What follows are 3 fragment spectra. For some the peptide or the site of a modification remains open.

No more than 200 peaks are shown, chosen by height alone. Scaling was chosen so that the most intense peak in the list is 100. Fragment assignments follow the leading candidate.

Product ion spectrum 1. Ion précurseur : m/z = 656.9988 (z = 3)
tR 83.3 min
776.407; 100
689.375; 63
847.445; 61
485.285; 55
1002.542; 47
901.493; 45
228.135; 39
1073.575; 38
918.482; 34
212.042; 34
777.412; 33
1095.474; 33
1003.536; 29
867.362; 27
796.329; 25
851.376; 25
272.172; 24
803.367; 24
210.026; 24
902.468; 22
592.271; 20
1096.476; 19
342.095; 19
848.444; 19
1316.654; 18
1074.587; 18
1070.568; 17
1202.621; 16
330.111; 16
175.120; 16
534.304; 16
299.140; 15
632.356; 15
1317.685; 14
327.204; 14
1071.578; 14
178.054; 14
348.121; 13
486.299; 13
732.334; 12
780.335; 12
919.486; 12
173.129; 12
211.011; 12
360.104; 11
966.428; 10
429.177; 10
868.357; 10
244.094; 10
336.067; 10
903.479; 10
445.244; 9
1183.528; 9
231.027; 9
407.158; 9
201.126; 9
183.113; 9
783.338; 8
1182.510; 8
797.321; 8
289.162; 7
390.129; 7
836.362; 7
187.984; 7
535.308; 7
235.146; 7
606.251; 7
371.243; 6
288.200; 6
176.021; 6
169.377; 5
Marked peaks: y1 +R (175.120) | y2 +P (272.172) | y3 +V (371.243) | y4 +Y (534.304) | y7 +GNK[Crotonyl] (901.493) | y8 +T (1002.542) | y9 +A (1073.575) | y10 +E (1202.621) | y11 +N (1316.654) | b2 +IN (228.135) | b3 +V (327.204) | int(YNE) (407.158) | y4 13C (535.308) | y9 13C (1074.587)
Peptide call: INVYYNEATGNK[Crotonyl]YVPR [probable]
Mods: crotonylation on K12; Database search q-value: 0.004; Taxon: Homo sapiens

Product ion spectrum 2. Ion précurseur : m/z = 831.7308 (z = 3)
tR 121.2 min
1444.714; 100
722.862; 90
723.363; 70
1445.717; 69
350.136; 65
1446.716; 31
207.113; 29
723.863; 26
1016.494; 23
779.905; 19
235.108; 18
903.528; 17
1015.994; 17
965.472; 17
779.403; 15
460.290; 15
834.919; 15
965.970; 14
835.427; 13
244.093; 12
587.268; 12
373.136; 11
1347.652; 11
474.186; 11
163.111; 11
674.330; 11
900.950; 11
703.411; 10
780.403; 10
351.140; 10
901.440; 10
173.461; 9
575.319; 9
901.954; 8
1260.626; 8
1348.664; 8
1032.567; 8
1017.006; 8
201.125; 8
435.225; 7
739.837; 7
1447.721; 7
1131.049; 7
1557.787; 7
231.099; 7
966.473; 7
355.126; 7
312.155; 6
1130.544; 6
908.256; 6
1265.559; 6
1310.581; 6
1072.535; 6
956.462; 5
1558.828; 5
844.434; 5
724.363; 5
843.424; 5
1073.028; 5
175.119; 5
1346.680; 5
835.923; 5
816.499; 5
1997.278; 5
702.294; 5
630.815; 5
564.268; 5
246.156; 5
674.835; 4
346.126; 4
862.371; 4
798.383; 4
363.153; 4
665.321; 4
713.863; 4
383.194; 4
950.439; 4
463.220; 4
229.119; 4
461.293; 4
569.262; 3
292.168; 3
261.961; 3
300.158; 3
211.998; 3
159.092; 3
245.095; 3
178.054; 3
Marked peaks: none made
Peptide call: unknown

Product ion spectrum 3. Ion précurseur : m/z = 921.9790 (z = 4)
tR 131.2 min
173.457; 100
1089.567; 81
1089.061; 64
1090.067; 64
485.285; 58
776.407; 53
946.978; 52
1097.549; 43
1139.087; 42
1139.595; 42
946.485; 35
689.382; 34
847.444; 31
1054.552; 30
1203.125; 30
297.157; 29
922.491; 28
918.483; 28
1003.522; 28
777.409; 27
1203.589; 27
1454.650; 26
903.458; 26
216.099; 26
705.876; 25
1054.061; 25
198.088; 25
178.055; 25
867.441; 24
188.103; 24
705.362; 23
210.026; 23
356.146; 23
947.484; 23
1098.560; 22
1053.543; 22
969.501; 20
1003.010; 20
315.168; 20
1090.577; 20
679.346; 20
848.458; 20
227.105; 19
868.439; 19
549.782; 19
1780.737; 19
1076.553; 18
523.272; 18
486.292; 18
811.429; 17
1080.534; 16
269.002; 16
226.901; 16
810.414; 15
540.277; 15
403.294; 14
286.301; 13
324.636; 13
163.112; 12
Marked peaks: y6 (679.346) | y15++ (810.414) | y16++ +N (867.441) | y18++ +SA (946.485) | y19++ +I (1003.010) | y20++ +T (1053.543) | y21++ +A (1089.061) | b2 +QS (216.099) | b10 (1097.549) | b13++ +IAQ (705.362) | y9-NH3 (1003.522) | b2-H2O (198.088) | b10-NH3 (1080.534) | b10-H2O++ (540.277) | a2 (188.103) | int(PEE) (356.146) | y18++ 13C (946.978) | y18++ 13C2 (947.484) | y21++ 13C (1089.567) | y21++ 13C2 (1090.067) | y21++ 13C3 (1090.577) | b10 13C (1098.560)
Peptide call: QSKPVTTPEEIAQVATISANGDKEIGN[Deamidated]IISDAMKK [uncertain] / QSKPVTTPEEIAQVATISAN[Deamidated]GDKEIGNIISDAMKK [uncertain]
The fragments leave the site open.

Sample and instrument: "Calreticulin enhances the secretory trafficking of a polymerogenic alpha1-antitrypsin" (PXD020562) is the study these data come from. The sample is from Homo sapiens. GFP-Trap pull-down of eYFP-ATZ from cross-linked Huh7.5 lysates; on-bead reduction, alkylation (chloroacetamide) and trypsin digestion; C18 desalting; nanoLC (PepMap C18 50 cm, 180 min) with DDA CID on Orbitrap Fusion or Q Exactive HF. Protease for the digest: trypsin. Peptides were fragmented with HCD.